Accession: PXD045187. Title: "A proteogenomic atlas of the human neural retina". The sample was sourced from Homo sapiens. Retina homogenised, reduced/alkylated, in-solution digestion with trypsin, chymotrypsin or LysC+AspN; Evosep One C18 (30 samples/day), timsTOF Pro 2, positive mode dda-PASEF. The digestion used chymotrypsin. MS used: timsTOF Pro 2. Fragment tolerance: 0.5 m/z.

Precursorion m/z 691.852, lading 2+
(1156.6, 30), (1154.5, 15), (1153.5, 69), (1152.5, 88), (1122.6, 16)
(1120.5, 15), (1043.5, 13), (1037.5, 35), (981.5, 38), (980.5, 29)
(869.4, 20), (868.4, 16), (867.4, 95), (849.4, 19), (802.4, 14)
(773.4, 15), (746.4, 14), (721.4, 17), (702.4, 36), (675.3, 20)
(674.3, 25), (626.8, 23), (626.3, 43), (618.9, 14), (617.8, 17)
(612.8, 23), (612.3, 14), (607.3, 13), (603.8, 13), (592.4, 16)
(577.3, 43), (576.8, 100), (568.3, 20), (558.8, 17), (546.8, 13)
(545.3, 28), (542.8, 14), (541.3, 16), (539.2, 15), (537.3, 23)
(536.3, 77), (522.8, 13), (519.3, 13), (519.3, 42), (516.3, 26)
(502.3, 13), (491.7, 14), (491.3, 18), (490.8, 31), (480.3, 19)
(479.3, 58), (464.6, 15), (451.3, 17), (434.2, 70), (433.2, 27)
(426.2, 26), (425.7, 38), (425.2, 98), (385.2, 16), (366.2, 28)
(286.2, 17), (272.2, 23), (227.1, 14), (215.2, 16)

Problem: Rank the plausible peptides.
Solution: HIDLGPSM(+15.99)LGDVL [99%]

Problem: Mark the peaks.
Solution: b3 at 366.2; y4-H2O at 385.2; b8++ at 434.2; a4 at 451.3; b4 at 479.3; b4 iso1 at 480.3; b9++ at 490.8; y5 at 516.3; b10++ at 519.3; b5 at 536.3; b5 iso1 at 537.3; b11++ at 576.8; b12++ at 626.3; b7-H2O at 702.4; b8-H2O at 849.4; b8 at 867.4; b8 iso1 at 868.4; b9 at 980.5; b10 at 1037.5; b11 at 1152.5; b11 iso1 at 1153.5

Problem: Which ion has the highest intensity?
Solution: The ion b11++ accounts for m/z 576.8: the first 11 residues (HIDLGPSMLGD), charge 2+.